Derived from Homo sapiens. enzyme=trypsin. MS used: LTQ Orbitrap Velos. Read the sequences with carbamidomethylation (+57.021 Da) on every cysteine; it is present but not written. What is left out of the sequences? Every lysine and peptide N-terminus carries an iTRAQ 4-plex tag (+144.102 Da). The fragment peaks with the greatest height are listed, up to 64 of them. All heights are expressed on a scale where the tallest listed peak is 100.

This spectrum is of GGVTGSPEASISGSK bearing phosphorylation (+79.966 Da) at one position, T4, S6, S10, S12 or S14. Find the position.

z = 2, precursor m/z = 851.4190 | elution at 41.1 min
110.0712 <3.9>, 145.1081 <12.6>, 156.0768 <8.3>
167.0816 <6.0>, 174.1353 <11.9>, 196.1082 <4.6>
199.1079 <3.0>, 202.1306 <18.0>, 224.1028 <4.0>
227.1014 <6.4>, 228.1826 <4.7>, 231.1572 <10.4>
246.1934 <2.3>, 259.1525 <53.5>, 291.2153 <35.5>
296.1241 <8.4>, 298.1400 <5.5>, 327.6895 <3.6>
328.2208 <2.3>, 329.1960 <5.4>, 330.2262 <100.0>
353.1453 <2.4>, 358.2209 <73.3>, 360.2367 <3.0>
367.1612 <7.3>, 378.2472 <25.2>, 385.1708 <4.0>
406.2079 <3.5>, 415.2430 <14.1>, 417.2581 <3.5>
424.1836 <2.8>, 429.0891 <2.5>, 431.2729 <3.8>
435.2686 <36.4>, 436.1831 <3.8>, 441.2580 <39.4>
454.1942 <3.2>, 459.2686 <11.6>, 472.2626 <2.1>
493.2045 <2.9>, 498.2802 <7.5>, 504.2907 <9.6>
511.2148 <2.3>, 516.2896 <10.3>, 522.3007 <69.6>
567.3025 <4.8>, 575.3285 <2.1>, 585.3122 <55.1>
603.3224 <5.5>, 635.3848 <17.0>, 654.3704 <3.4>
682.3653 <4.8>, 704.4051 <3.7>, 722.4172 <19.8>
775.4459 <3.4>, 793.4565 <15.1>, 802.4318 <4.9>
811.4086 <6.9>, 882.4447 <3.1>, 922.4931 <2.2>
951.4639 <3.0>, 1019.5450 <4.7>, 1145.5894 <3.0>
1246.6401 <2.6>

The assignment to S6 agrees with b4 at 459.2686 and b5 at 516.2896, while the assignment to T4 does not. With the modification on S6 there is a fit to y6 at 722.4172, y7 at 793.4565 and y9 at 1019.5450; with it on S10 there is not. The site that agrees with y4 at 522.3007, y5 at 635.3848 and y6 at 722.4172 is S6 and not S12. The peptide is GGVTGS[Phospho]PEASISGSK, with the modification on S6.

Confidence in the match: secure
Peak annotations: 291.2153 (y1) | 378.2472 (y2) | 435.2686 (y3) | 522.3007 (y4) | 635.3848 (y5) | 722.4172 (y6) | 793.4565 (y7) | 922.4931 (y8) | 1019.5450 (y9) | 202.1306 (b1) | 259.1525 (b2) | 358.2209 (b3) | 459.2686 (b4) | 516.2896 (b5) | 360.2367 (y2-H2O) | 417.2581 (y3-H2O) | 504.2907 (y4-H2O) | 704.4051 (y6-H2O) | 775.4459 (y7-H2O) | 1145.5894 (y11-H3PO4) | 1246.6401 (y12-H3PO4) | 441.2580 (b4-H2O) | 498.2802 (b5-H2O) | 585.3122 (b6-H3PO4) | 682.3653 (b7-H3PO4) | 811.4086 (b8-H3PO4) | 882.4447 (b9-H3PO4) | 174.1353 (a1) | 231.1572 (a2) | 330.2262 (a3) | 431.2729 (a4) | 802.4318 (parent-H3PO4^2) | 199.1079 (int(PE-CO)) | 227.1014 (int(PE)) | 298.1400 (int(PEA)) | 385.1708 (int(PEAS)) | 145.1081 (whole tag)